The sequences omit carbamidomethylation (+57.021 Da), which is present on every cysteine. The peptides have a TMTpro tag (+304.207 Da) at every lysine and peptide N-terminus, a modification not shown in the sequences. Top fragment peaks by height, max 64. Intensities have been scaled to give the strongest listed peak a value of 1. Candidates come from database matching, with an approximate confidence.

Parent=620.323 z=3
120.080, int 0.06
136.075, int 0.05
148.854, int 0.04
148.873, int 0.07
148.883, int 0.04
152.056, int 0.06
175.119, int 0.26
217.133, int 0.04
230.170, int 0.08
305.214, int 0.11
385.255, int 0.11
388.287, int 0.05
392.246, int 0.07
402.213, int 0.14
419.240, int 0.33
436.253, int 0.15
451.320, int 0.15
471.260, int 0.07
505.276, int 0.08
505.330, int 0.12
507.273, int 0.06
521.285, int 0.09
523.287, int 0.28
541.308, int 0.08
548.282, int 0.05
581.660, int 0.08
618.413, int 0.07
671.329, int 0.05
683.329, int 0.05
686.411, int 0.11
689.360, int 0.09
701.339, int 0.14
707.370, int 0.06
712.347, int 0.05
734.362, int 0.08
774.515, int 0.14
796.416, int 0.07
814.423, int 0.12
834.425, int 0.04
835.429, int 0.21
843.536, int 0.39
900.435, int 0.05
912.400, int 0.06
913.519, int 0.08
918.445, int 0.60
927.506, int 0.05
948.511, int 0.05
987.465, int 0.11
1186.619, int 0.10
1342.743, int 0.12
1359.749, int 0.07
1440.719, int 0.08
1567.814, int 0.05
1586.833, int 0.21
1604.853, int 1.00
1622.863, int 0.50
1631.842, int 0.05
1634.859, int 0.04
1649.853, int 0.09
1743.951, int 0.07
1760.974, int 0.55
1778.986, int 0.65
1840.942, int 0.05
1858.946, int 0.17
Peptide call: SLLRS[+79.9663]PSWEPFR
P(correct): 99%
Modifications: phosphorylation on S5
Elemental formula: C76[13C]7H129N20[15N]2O24P
Theoretical neutral mass: 1857.9463 Da
Matched intensity: 33%
Bond coverage: 9 of 11
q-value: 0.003
From protein: Heat shock protein beta-1 (Hspb1, P14602)
Protein positions: 9-20
Species: Mus musculus
Precursor neutral mass: 1857.947 Da
Peptide ends: one end was not made by the enzyme
Peak identities:
120.080	immonium F
175.119	y1+
305.214	tag ion
392.246	b1+
402.213	y3-NH3+
419.240	y3+
471.260	b5++
505.330	b2+
548.282	y4+
618.413	b3+
712.347	b9-NH3++
734.362	y5+
774.515	b4+
843.536	b5-H3PO4+
900.435	y7-H2O+
918.445	y7+
987.465	y8-H3PO4+
1342.743	b9-H3PO4+
1440.719	b9+
1858.946	parent+

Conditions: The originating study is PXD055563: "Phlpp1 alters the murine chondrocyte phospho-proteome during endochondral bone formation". Sample from Mus musculus. Experimental condition: material: chondrocytes; extract: phosphopeptide enriched (Fe-NTA); fraction: 07. The enzyme used for digestion was trypsin. The instrument in this experiment was Orbitrap Fusion Lumos.